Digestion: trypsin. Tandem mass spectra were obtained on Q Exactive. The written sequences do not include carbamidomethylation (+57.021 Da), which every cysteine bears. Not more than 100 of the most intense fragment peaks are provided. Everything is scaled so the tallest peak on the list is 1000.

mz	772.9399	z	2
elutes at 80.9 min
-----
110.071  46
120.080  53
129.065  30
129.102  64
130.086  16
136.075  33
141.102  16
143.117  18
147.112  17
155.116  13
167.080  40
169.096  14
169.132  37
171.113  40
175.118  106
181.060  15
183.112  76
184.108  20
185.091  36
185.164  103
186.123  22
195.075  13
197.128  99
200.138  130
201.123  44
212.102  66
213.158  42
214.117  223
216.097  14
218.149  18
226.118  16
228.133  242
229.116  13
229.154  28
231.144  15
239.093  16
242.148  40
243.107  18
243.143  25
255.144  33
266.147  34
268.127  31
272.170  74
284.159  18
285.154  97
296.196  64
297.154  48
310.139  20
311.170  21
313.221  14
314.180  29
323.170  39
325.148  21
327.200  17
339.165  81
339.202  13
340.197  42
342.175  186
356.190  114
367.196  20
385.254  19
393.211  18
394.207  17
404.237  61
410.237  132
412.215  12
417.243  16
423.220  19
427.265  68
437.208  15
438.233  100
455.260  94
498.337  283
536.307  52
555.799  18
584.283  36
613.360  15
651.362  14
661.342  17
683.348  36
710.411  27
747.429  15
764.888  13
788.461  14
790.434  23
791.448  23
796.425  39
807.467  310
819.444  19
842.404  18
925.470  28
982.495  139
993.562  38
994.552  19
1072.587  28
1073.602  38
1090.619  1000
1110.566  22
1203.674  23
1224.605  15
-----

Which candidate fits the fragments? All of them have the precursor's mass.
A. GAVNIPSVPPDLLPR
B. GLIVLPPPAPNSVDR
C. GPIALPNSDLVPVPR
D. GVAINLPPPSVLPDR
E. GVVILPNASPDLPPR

Selected: A, GAVNIPSVPPDLLPR.

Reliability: very strong
Peak annotations:
129.065 b2
143.117 internal-AV-CO
167.080 internal-PS-H2O
169.132 internal-VP-CO
171.113 internal-AV
175.118 y1
185.091 internal-PS
186.123 internal-VN-CO
197.128 internal-VP
200.138 a3
201.123 internal-DL-CO
214.117 internal-VN
228.133 b3
229.116 internal-DL
255.144 y2-NH3
266.147 internal-PSV-H2O
272.170 y2
284.159 internal-PSV
285.154 internal-AVN
310.139 internal-PPD
314.180 a4
325.148 b4-NH3
327.200 internal-VNI
342.175 b4
385.254 y3
404.237 y7²⁺
412.215 internal-NIPS
423.220 internal-PPDL
427.265 a5
438.233 b5-NH3
455.260 b5
498.337 y4
536.307 internal-PPDLL
613.360 y5
710.411 y6
790.434 y7-NH3
807.467 y7
993.562 y9
1073.602 y10-NH3
1090.619 y10